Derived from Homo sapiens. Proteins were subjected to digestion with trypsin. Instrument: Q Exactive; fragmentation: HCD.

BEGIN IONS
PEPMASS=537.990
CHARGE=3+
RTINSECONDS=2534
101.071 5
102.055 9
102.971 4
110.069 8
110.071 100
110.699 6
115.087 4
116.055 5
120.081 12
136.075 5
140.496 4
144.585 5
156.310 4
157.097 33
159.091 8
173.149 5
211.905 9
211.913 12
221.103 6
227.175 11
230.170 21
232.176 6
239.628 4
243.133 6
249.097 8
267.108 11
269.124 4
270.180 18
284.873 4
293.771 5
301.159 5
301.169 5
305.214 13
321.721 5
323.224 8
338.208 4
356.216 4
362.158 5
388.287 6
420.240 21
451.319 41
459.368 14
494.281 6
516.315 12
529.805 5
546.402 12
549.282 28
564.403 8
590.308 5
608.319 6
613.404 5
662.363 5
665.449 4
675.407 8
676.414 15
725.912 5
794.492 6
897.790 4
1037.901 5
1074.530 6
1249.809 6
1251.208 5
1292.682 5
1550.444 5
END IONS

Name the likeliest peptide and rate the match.
[TMTpro]-DELRETLK[TMTpro]
Posterior probability: 0.99
Next best: none in contention

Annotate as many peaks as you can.
mz,ion
451.319,y_1
564.403,y_2
665.449,y_3
794.492,y_4
420.240,b_1
549.282,b_2
662.363,b_3
102.055,imm(E)
305.214,cleaved tag